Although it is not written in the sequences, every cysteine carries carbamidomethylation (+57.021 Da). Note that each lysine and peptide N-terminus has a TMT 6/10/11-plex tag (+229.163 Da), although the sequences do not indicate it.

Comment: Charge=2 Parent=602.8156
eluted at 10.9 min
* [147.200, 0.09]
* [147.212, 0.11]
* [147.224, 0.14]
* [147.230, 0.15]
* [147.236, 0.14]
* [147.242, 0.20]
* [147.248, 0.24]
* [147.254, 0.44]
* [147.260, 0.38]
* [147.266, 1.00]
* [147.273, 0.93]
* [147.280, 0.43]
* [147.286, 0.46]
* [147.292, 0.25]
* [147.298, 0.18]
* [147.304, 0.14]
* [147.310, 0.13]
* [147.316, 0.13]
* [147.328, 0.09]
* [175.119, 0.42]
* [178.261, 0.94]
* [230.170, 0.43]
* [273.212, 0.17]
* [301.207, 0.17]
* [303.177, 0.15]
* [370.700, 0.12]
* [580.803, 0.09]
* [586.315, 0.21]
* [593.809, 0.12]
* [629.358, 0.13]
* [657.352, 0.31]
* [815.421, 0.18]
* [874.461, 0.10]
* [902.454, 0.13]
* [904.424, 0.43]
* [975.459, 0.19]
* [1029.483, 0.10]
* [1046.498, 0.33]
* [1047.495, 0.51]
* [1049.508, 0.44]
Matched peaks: 175.119 y1+ +R, 303.177 y2+ +Q, 904.424 y11+, 301.207 b1+ +A, 586.315 b6+, 657.352 b7+ +A, 815.421 b9+ +TG, 902.454 b10+ +S, 273.212 a1+, 629.358 a7+, 874.461 a10+, 593.809 prec-H2O++, 230.170 cleaved tag
Sequence: AGGGGGATGSQR [99%]
Share of listed intensity explained: 26%
Bonds covered: 6 of 11
Source protein: Centromere protein V (Cenpv, A0A8C2M1X8)
Protein positions: 40-51
Measured neutral mass: 1203.617 Da

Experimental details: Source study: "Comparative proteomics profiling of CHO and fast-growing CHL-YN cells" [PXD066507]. The sample under study is from Cricetulus griseus. The study compares the proteomes of antibody-producing Chinese hamster lung (CHL-YN) cells, antibody-producing CHO-K1 cells and Chinese hamster lung tissue. The aim is to find which features of the fast-growing CHL-YN host come from the tissue and which are unique to the cell line. Biological triplicates of each group were TMT10plex-labelled, pooled and fractionated into 24 fractions, so each run holds all groups. Sample conditions: tmt channels: CHO-K1-IgG cells, CHL-YN-IgG cells, lung tissue (triplicates); fraction: 23. enzyme=trypsin. Instrument used: Orbitrap Fusion Lumos. Fragmentation used: HCD.